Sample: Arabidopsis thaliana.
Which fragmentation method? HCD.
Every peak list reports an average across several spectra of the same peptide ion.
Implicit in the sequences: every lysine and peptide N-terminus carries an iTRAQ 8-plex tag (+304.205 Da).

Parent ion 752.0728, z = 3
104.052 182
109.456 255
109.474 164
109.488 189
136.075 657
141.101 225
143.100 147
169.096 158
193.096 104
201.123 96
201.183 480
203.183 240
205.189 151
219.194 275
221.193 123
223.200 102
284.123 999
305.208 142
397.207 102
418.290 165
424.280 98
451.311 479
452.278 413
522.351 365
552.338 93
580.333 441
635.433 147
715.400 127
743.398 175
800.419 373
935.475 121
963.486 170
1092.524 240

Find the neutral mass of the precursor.
(m/z − 1.00728) × 3 = 2253.197 Da.

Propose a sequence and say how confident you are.
FQYGYEMPADILAK 99%

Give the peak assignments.
284.123 is PAD internal, 136.075 is Y immonium, 451.311 is y1, 580.333 is b2, 452.278 is b1, 800.419 is b4, 522.351 is y2, 1092.524 is b6, 141.101 is PA-CO internal, 104.052 is M immonium, 743.398 is b3, 963.486 is b5, 169.096 is PA internal, 635.433 is y3, 305.208 is cleaved tag, 715.400 is a3, 935.475 is a5, 397.207 is PADI internal, 424.280 is a1, 552.338 is a2